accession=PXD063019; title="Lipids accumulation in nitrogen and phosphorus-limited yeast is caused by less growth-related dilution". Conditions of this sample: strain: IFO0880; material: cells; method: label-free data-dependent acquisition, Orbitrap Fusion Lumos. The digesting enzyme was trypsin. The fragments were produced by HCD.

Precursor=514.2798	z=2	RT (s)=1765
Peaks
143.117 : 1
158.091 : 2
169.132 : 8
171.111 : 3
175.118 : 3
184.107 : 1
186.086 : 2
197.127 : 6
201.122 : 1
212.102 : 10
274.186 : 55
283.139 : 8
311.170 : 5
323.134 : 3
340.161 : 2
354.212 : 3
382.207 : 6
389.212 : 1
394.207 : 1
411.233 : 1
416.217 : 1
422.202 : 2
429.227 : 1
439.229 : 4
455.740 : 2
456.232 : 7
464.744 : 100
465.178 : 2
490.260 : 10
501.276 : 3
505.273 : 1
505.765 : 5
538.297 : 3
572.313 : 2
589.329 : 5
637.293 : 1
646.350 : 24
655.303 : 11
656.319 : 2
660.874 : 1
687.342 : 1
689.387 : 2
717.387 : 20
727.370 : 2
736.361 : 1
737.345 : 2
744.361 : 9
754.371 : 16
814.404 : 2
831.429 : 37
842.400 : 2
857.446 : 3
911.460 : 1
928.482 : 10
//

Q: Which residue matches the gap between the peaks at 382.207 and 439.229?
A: For a gap of 57.022, the match is glycine (G), with residue mass 57.021.

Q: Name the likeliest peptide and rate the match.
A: VPNAGVTDVR
Match confidence: 0.99
Close rivals: none

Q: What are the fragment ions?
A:
  158.091 y1-NH3
  169.132 a2
  175.118 y1
  184.107 internal PN-CO
  186.086 internal NA
  197.127 b2
  201.122 internal VT
  212.102 internal PN
  274.186 y2
  283.139 internal PNA
  311.170 b3
  340.161 internal PNAG
  354.212 a4
  382.207 b4
  389.212 y3
  411.233 a5
  416.217 y8++
  422.202 b5-NH3
  439.229 b5
  455.740 y9-H2O++
  456.232 y9-NH3++
  464.744 y9++
  490.260 y4
  505.273 parent-H2O++
  505.765 parent-NH3++
  538.297 b6
  589.329 y5
  646.350 y6
  717.387 y7
  736.361 b8-H2O
  737.345 b8-NH3
  754.371 b8
  814.404 y8-NH3
  831.429 y8
  911.460 y9-NH3
  928.482 y9

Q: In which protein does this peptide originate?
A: Autophagy-related protein 18 (Rt10032_c09g4064, A0A511KI58, Rhodotorula toruloides), residues 1031 to 1040 (not unique: other genes encoding it, 2).

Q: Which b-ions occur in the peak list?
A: b2, b3, b4, b5, b6 and b8.